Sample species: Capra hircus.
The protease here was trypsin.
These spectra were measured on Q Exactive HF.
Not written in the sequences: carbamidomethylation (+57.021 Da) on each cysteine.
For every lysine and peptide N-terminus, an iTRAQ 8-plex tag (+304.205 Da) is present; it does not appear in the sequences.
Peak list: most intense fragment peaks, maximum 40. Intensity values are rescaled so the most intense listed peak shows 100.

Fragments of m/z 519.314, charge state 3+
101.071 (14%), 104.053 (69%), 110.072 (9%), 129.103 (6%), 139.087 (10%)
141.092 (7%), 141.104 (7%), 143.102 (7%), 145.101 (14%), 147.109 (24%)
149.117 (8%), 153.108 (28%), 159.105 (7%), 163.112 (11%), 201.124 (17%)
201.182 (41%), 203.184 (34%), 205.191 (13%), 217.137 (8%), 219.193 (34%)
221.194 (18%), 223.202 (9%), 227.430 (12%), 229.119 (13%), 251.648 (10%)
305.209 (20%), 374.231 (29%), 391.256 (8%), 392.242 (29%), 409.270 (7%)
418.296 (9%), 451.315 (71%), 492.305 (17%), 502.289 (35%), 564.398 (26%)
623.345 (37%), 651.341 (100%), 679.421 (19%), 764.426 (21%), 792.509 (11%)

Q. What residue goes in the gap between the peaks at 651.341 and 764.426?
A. Here the gap is 113.085, a match for leucine or isoleucine (L/I) with its residue mass of 113.084.

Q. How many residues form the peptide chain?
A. 8 residues.

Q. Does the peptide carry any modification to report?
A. The answer is no.

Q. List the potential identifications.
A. SQMILDLK (0.99)

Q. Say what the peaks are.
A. imm Q = 101.071, imm M = 104.053, int LD-28 = 201.124, int LD = 229.119, tag ion = 305.209, b1 = 392.242, y1 = 451.315, a2 = 492.305, b2-18 = 502.289, y2 = 564.398, a3 = 623.345, b3 = 651.341, y3 = 679.421, b4 = 764.426, y4 = 792.509

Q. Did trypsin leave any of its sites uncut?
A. Zero missed sites.

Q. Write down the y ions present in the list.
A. y1, y2, y3 and y4.

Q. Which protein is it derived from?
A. Thioredoxin domain-containing protein (A0A8C2P843), residues 434 to 441 (other genes whose proteins hold it: 9).